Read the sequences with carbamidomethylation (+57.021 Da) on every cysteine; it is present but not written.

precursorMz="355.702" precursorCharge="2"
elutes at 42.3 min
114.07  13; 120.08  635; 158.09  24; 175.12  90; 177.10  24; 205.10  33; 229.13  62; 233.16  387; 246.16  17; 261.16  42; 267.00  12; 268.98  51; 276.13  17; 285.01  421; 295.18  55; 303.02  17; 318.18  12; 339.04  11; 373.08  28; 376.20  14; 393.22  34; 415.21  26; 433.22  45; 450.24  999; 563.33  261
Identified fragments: 175.12: y1 +R, 246.16: y2 +A, 393.22: y3 +F, 450.24: y4 +G, 563.33: y5 +L, 261.16: b2 +FL, 318.18: b3 +G, 158.09: y1-17, 229.13: y2-17, 376.20: y3-17, 433.22: y4-17, 233.16: a2, 177.10: int(GF-28), 205.10: int(GF), 276.13: int(GFA), 120.08: immonium F
Top candidate: FLGFAR
How sure: secure, 99%
Elemental formula: C35H51N9O7
Monoisotopic mass: 709.3911 Da
Cleavages seen: 5 of 5
Source protein: Ganglioside-induced differentiation-associated protein 1 (GDAP1, Q8TB36)
Position in protein: 260-265

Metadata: Source organism: Homo sapiens. The proteins underwent trypsin digestion. MS2 fragmentation method: HCD.